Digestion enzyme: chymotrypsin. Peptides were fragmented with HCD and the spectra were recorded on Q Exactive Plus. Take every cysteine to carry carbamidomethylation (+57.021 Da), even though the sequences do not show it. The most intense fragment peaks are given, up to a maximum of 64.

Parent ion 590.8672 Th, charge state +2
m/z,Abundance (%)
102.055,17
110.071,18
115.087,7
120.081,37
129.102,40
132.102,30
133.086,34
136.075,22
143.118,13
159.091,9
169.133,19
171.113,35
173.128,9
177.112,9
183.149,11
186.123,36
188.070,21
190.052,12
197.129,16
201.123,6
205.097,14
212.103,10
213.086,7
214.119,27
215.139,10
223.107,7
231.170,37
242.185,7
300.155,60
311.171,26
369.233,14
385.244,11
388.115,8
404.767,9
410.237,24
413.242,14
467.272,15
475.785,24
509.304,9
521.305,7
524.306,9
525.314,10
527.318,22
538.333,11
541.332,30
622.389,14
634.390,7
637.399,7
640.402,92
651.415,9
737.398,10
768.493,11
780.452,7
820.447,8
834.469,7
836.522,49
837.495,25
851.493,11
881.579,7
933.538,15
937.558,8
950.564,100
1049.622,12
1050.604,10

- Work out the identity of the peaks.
  102.055 imm. E, 132.102 y1, 143.118 a2, 169.133 VP-CO internal, 171.113 b2, 186.123 VN-CO internal, 197.129 VP internal, 214.119 VN internal, 231.170 y2, 242.185 IK internal, 300.155 b3, 311.171 PVN internal, 369.233 b7(2+), 385.244 a4, 410.237 VPVN internal, 413.242 b4, 467.272 b9-NH3(2+), 475.785 b9(2+), 524.306 b5-NH3, 525.314 b10(2+), 541.332 b5, 622.389 b6-H2O, 640.402 b6, 768.493 y7, 836.522 b8, 881.579 y8, 933.538 b9-NH3, 950.564 b9, 1049.622 b10, 1050.604 y10-NH3

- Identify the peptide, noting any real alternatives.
  LGEIKVPVNVL 99%

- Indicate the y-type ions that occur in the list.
  y1, y2, y7 and y8.